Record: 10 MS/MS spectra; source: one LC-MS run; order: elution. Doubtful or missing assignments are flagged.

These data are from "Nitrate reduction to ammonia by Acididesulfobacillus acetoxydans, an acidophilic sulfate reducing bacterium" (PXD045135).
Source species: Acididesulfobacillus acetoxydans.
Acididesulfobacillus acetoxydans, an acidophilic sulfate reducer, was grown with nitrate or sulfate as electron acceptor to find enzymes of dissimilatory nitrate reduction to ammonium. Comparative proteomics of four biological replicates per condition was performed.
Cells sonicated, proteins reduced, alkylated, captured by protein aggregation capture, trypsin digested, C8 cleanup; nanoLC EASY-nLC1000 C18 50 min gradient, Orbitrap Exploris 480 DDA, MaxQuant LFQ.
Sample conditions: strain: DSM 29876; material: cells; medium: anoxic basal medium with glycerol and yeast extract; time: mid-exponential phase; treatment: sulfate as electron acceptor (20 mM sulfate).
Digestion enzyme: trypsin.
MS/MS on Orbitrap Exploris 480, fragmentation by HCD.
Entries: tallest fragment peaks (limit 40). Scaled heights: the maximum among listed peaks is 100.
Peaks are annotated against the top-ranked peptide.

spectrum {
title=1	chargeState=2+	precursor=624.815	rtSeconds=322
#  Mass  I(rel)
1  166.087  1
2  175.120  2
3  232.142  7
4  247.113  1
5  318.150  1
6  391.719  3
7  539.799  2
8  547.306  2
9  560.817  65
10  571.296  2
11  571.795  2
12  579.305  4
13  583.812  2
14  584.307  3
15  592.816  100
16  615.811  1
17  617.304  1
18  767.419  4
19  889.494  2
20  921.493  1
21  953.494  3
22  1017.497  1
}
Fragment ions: y1 +R (175.120) | y2 +G (232.142) | b2 +VM[Oxidation] (247.113) | b3 +A (318.150) | b9 (1017.497) | y7-NH3 (767.419) | b9-CH4SO (953.494) | parent-CH4SO 2+ (592.816) | parent-H2O 2+ (615.811)
Shortlist: {"VM[Oxidation]AM[Oxidation]PARVEGR": "90%"}
Cleavages seen: 4 of 10
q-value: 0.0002
Source protein: Electron transfer flavoprotein subunit alpha (DEACI_2542, A0A8S0WGG4)
Neutral mass: 1247.615 Da

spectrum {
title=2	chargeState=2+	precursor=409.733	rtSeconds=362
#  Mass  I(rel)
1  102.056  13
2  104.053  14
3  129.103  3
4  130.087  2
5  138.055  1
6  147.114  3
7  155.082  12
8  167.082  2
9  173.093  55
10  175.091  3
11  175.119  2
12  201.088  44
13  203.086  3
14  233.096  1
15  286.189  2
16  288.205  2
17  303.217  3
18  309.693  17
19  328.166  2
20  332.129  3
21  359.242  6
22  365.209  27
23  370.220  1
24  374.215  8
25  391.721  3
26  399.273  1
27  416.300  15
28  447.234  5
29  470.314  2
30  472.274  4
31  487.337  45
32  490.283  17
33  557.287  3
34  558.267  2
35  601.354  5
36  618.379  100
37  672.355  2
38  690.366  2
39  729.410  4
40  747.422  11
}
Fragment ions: y1 +K (147.114) | y2 +R (303.217) | y3 +L (416.300) | y4 +A (487.337) | y5 +M (618.379) | y5 2+ (309.693) | y6 +E (747.422) | y6 2+ (374.215) | b2 +AE (201.088) | b3 +M (332.129) | b6 +ALR (672.355) | y1-H2O (129.103) | y1-NH3 (130.087) | y2-NH3 (286.189) | y3-NH3 (399.273) | y4-NH3 (470.314) | y5-NH3 (601.354) | y6-H2O (729.410) | y6-H2O 2+ (365.209) | b6-NH3 2+ (328.166) | a2 (173.093) | internal MA-CO (175.091) | internal MA (203.086) | internal MALR (472.274) | immonium E (102.056) | immonium M (104.053)
Shortlist: {"AEMALRK": "99%"}
Cleavages seen: 6 of 6
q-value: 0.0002
Source protein: ATP synthase epsilon chain (atpC, A0A8S0Y1N7)
Neutral mass: 817.451 Da

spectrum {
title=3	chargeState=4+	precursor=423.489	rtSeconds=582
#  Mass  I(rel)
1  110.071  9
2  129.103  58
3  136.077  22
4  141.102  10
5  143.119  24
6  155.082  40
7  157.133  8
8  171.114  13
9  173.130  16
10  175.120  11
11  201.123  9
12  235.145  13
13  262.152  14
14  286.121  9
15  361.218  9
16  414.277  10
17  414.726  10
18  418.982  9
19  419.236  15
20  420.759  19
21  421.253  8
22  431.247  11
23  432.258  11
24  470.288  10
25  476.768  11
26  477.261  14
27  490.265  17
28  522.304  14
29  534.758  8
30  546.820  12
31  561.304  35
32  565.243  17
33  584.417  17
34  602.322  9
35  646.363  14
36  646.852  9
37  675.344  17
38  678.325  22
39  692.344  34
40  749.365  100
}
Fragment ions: y1 +R (175.120) | y3 +KE (432.258) | y8 2+ (546.820) | y10 2+ +AQ (646.363) | y10 3+ (431.247) | y9-NH3 2+ (602.322) | parent-H2O 4+ (418.982) | parent-NH3 4+ (419.236) | immonium Y (136.077)
Shortlist: {"QASLAQKQQYLKER": "90%"}
Cleavages seen: 4 of 13
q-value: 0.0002
Source protein: Radical SAM domain protein (DEACI_0050, A0A8S0W1K2)
Neutral mass: 1689.927 Da

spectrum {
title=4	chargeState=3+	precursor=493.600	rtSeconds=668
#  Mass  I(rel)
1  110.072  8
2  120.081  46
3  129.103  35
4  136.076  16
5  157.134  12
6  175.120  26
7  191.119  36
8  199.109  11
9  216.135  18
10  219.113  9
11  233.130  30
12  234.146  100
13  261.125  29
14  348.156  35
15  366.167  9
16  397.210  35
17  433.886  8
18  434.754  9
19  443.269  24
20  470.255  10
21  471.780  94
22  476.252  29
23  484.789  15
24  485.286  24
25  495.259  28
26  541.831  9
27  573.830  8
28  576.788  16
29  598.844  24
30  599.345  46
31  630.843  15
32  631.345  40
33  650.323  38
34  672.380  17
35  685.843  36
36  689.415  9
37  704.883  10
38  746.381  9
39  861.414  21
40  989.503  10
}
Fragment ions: y1 +R (175.120) | y10 2+ (630.843) | b2 +AF (219.113) | y10-CH4SO 2+ (598.844) | a2 (191.119) | immonium F (120.081)
Shortlist: {"AFDEM[Oxidation]RPVKITR": "60%"}
Neutral mass: 1477.778 Da

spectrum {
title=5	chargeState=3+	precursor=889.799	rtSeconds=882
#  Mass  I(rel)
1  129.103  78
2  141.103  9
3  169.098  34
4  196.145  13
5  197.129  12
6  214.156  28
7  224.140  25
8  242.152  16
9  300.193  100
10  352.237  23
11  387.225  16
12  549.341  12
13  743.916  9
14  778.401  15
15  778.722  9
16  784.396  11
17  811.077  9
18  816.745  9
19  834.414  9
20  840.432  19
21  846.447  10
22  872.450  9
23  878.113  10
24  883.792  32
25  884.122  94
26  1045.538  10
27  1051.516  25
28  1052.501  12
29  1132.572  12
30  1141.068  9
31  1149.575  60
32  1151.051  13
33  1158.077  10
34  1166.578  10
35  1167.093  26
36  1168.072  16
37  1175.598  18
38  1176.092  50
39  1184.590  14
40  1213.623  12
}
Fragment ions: y3 +PAL (300.193) | y4 +S (387.225) | y21 2+ (1051.516) | y23 2+ +PV (1149.575) | y24 2+ +K (1213.623) | b2 +QL (242.152) | b22 2+ (1141.068) | b23 2+ +S (1184.590) | b2-H2O (224.140) | b3-H2O (352.237) | b5-NH3 (549.341) | b14-NH3 2+ (743.916) | b20-NH3 2+ (1045.538) | b22-NH3 2+ (1132.572) | b23-H2O 2+ (1175.598) | b23-NH3 2+ (1176.092) | a2 (214.156) | parent-H2O 3+ (883.792) | parent-NH3 3+ (884.122) | internal PA-CO (141.103) | internal PA (169.098) | internal PV (197.129)
Shortlist: {"QLKPVPAENRGDVVKSDSGESSSPAL": "60%"}
Neutral mass: 2666.375 Da

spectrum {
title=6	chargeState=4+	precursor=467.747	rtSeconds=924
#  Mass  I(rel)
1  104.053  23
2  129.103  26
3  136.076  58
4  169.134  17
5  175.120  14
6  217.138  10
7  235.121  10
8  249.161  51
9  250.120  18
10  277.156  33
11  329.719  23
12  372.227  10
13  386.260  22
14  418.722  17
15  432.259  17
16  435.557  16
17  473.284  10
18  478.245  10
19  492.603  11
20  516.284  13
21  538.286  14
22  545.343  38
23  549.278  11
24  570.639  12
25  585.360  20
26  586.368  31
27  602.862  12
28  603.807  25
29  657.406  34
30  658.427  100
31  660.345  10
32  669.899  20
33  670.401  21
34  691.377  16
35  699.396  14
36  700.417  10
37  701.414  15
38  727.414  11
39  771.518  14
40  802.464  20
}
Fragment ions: y1 +R (175.120) | y3 +EK (432.259) | y9 2+ (538.286) | y10 2+ +M (603.807) | y11 2+ +L (660.345) | b4 (478.245) | b5 +A (549.278) | immonium M (104.053) | immonium Y (136.076)
Shortlist: {"RGTYALMGRPGFEEKR": "90%"}
Cleavages seen: 6 of 15
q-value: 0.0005
Source protein: Glucose-6-phosphate isomerase (pgi, A0A8S0XBH7)
Neutral mass: 1866.959 Da

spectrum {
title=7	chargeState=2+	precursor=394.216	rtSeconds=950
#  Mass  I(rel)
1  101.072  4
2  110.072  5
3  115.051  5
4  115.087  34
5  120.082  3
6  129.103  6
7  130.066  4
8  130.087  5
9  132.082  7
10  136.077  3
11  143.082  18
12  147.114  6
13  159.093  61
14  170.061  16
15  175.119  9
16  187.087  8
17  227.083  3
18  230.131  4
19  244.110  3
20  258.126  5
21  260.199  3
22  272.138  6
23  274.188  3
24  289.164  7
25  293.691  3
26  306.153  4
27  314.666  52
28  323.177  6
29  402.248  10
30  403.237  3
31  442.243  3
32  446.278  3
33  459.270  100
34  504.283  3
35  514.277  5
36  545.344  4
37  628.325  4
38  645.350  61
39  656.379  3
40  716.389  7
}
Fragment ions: y1 +R (175.119) | y2 +N (289.164) | y3 +I (402.248) | y4 +G (459.270) | y5 +W (645.350) | y5 2+ (323.177) | y6 +A (716.389) | b2 +AA (143.082) | y2-NH3 (272.138) | y4-NH3 (442.243) | y5-NH3 (628.325) | y5-NH3 2+ (314.666) | a2 (115.087) | internal AW-CO (230.131) | internal WG (244.110) | internal AW (258.126) | immonium W (159.093)
Shortlist: {"AAWGINR": "99%"}
Cleavages seen: 6 of 6
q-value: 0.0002
Source protein: Uncharacterized protein (DEACI_0070, A0A8S0W1K7)
Neutral mass: 786.417 Da

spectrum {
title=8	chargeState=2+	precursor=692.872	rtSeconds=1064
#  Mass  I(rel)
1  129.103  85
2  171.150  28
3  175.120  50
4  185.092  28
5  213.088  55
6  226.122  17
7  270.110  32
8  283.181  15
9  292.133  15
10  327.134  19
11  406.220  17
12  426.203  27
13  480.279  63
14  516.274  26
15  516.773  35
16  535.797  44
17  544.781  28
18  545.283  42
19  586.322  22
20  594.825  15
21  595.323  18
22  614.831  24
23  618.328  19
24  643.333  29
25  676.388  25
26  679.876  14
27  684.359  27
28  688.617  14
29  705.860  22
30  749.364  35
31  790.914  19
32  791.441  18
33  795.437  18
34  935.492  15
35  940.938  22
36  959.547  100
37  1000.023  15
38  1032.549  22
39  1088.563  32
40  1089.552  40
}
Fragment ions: y8 (959.547) | y8 2+ (480.279) | y10 2+ +PD (586.322) | y11 2+ +G (614.831) | y12 2+ +G (643.333) | b5 (426.203) | a2 (129.103) | parent-NH3 2+ (684.359) | internal GPD (270.110) | internal GGPD (327.134)
Shortlist: {"VGGPDPANNFRLK": "90%"}
Cleavages seen: 4 of 12
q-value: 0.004
Source protein: Probable transcriptional regulatory protein DEACI_2344 (DEACI_2344, A0A8S0XXE8)
Neutral mass: 1383.729 Da

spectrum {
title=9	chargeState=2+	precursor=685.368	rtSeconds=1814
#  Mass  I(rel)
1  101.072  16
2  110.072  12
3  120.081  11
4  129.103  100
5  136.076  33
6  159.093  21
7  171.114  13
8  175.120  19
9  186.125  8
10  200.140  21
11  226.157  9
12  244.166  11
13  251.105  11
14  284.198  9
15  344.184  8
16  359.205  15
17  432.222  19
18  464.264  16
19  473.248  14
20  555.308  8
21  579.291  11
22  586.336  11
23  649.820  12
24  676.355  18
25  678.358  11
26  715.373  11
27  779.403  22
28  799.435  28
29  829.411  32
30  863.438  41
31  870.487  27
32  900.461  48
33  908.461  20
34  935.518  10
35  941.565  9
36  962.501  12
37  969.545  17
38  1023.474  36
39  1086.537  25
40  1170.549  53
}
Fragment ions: y1 +R (175.120) | y3 +PS (359.205) | y4 +N (473.248) | y5 +I (586.336) | y6 +E (715.373) | y7 +N (829.411) | y8 +A (900.461) | y9 +W (1086.537) | b2 +GL (171.114) | b3 +L (284.198) | parent-H2O 2+ (676.355) | immonium W (159.093)
Shortlist: {"GLLWANEINPSR": "99%"}
Cleavages seen: 9 of 11
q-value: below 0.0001
Source protein: Phosphatidylethanolamine N-methyltransferase (DEACI_0119, A0A8S0VVH5)
Neutral mass: 1368.721 Da
Probable second peptide in the scan: AKFDETVDAAFR/2 at m/z 685.34, with b2 (200.140) | y4 (464.264) | y5 (579.291) | y6 (678.358) | y7 (779.403) | y9 (1023.474) | y10 (1170.549)

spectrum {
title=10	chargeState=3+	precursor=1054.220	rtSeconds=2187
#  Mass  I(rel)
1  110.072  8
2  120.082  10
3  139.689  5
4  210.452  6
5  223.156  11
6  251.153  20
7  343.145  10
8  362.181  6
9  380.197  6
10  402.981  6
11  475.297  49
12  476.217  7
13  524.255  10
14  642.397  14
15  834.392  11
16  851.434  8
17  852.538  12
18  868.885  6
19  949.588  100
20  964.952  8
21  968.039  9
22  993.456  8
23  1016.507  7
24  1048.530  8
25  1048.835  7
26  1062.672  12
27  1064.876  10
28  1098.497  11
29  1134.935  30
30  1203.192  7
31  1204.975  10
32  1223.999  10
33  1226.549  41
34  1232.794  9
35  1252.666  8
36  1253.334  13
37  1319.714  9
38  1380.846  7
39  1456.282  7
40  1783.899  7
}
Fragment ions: y5 (642.397) | y7 +PL (852.538) | y8 +P (949.588) | y8 2+ (475.297) | y9 +L (1062.672) | y11 +GL (1232.794) | y17 2+ (968.039) | b2 +HL (251.153) | b3 +E (380.197) | b5 +GS (524.255) | b9 2+ (476.217) | b10 +F (1098.497) | b11 +Q (1226.549) | b15 2+ (834.392) | b17 2+ +NF (964.952) | b18 2+ +G (993.456) | b3-H2O (362.181) | a2 (223.156) | parent-NH3 3+ (1048.530) | internal PMN (343.145) | immonium H (110.072) | immonium F (120.082)
Shortlist: {"HLEGSPSQDFQPMNVNFGLLPPLPERIK": "90%"}
Cleavages seen: 13 of 27
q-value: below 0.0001
Source protein: Methylenetetrahydrofolate--tRNA-(uracil-5-)-methyltransferase TrmFO (trmFO, A0A8S0X6I7)
Neutral mass: 3159.638 Da